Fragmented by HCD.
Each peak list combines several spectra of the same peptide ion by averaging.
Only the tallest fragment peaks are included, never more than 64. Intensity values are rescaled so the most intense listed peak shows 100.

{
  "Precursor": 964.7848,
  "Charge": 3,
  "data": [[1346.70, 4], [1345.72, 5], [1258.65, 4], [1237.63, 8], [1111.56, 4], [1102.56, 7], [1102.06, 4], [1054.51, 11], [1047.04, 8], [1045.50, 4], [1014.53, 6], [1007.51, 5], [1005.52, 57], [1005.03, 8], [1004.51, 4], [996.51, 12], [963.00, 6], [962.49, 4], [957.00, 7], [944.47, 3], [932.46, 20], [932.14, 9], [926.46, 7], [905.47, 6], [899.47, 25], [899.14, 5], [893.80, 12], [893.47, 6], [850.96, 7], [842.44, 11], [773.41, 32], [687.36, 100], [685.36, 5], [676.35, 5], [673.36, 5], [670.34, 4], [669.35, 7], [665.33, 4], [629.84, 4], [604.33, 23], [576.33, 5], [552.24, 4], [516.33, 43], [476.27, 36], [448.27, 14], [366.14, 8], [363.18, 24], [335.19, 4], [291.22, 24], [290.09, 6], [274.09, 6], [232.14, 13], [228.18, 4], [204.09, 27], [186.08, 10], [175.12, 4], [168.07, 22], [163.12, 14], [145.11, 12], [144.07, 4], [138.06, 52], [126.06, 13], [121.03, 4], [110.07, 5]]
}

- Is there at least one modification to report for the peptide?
  Yes, modified as follows: an iTRAQ 4-plex tag on the N-terminus, phosphorylation on T5, an iTRAQ 4-plex tag on K15, phosphorylation on S16, carbamidomethylation on C18 and an iTRAQ 4-plex tag on K21.

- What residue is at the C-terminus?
  That is lysine (K).

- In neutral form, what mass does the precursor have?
  2891.333 Da = 3 × (m/z − 1.00728).

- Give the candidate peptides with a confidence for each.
  - (itraq4)-SMLQT(ph)PPDQNLSGSK(itraq4)S(ph)PC(cam)PQK(itraq4) (prob. 90%)
- (itraq4)-SMLQT(ph)PPDQNLSGS(ph)K(itraq4)SPC(cam)PQK(itraq4) (prob. 10%)
These differ only in where the modification sits.

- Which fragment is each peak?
  145.11  whole tag
232.14  b1
291.22  y1
335.19  a2
363.18  b2
448.27  a3
476.27  b3
516.33  y3
552.24  internal PPDQN
576.33  a4
604.33  b4
629.84  y9-H3PO4²⁺
665.33  internal PPDQNL
673.36  y10-H3PO4²⁺
676.35  y4
687.36  b5-H3PO4
773.41  y5
842.44  y6-H3PO4
850.96  y13-H3PO4²⁺
932.14  prec-H3PO4³⁺
932.46  prec-H3PO4³⁺+i
957.00  y15-H3PO4²⁺
1005.52  y16-H3PO4²⁺
1045.50  y16-H2O²⁺
1054.51  y16²⁺
1345.72  y10-H3PO4

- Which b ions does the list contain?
  b1, b2, b3 and b4.

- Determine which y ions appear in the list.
  y1, y3, y4, y5 and y16.

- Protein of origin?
  Serine/arginine repetitive matrix protein 2 (Srrm2, Q8BTI8), residues 969 to 989.

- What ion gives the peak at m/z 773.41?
  m/z 773.41 is y5: the last 5 residues (PCPQK), charge 1+.